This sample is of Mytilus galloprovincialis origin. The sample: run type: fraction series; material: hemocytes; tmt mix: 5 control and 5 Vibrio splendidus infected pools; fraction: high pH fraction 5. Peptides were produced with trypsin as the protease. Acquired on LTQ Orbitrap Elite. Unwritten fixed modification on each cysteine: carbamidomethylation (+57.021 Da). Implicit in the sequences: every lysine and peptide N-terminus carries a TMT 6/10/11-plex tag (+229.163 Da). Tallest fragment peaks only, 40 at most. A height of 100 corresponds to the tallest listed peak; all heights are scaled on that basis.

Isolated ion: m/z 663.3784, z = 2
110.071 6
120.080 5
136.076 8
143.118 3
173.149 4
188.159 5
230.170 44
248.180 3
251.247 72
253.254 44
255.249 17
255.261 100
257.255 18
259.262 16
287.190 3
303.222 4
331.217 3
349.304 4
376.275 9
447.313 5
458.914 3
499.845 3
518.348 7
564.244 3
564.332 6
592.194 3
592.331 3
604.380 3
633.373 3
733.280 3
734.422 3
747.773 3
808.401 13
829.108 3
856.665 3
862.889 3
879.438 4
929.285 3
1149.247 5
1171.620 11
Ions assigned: 120.080: immonium F | 230.170: tag ion | 303.222: a(1) | 331.217: b(1) | 376.275: y(1) | 447.313: y(2) | 518.348: y(3) | 564.332: a(3) | 592.331: b(3) | 633.373: y(4) | 734.422: y(5) | 808.401: b(5) | 879.438: b(6)
Top candidate: TNFTDAAK
Confidence: 90%
Molecular formula: C53[13C]8H98N12[15N]2O18
Precursor error: +2.3 ppm
Intensity explained: 24%
Protein: Serpin B (MGAL_10B038570, A0A8B6BUF8)
Residues: 112-119
Organism: Mytilus galloprovincialis
Measured neutral mass: 1324.742 Da